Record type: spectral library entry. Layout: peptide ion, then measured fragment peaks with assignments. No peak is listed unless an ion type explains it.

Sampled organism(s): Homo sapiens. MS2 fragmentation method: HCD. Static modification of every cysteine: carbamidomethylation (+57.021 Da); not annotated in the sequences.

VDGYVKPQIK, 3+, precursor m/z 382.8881
129.103 133 y1-H2O
130.087 39 y1-NH3
136.076 193 imm Y
147.113 63 y1
187.109 131 a2
193.097 55 internal-GY-CO
215.103 128 b2
221.094 32 internal-GY
228.170 25 internal-VK
260.198 32 y2
336.119 148 internal-DGY
356.741 56 y6²⁺
438.274 43 y7²⁺
466.784 395 y8²⁺
485.314 235 y4
515.290 123 y9-H2O²⁺
515.795 128 y9-H2O²⁺ iso1
524.297 999 y9²⁺
613.406 150 y5
712.470 161 y6
P(correct): 0.99

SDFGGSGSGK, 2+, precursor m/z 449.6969
115.050 59 internal-GG
120.081 742 imm F
129.102 137 y1-H2O
130.086 37 y1-NH3
147.113 56 y1
175.071 247 a2
177.102 17 internal-FG-CO
203.066 318 b2
204.134 80 y2
205.097 84 internal-FG
291.165 72 y3
330.176 16 y4-H2O
332.123 20 b3-H2O
348.187 102 y4
348.669 102 y8²⁺
350.135 14 b3
389.149 14 b4-H2O
417.208 11 y5-H2O
435.218 72 y5
440.690 14 precursor-H2O²⁺
474.230 33 y6-H2O
492.241 343 y6
531.252 54 y7-H2O
549.262 999 y7
678.318 46 y8-H2O
696.329 573 y8
793.345 12 y9-H2O
794.353 12 y9-H2O iso1
811.360 52 y9
P(correct): 0.99